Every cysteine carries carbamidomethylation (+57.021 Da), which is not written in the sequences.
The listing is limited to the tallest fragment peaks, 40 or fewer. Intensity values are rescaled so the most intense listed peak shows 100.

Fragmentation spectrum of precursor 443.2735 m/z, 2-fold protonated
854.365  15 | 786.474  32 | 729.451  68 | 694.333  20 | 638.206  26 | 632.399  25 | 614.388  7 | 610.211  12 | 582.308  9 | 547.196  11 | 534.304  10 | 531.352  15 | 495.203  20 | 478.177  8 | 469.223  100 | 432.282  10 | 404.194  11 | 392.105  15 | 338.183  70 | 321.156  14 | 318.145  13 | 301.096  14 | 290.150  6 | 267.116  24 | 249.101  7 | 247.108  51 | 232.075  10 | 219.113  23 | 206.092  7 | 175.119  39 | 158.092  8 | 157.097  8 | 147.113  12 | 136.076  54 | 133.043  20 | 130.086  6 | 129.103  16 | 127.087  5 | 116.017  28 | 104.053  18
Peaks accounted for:
147.11  y1+ +K
432.28  y4+ +SVV
531.35  y5+ +V
632.40  y6+ +T
729.45  y7+ +P
786.47  y8+ +G
157.10  b2+ +VG
130.09  y1-NH3+
614.39  y6-H2O+
129.10  a2+
Suggested sequence: VGPTVSVVK [0.99]
Mods: none
Formula: C40H72N10O12
Precursor mass error: -0.8 ppm
Matched intensity: 23%
Bond coverage: 6 of 8
From protein: Uncharacterized protein (Tb09.211.0290, Q38ED2)
Position in protein: 241-249
Organism: Trypanosoma brucei
Precursor neutral mass: 884.532 Da
Order not fixed by the main ion series: S6-V8

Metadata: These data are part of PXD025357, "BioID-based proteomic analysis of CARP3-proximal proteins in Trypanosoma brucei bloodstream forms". Species: Trypanosoma brucei. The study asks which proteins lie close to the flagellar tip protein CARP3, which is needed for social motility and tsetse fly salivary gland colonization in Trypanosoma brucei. Experimental condition: material: cells; time: bloodstream form. Digest: trypsin. Tandem mass spectra were obtained on Q Exactive. These are deconvoluted peaks, so an ion of higher charge, the precursor included, can appear at its 1+ m/z.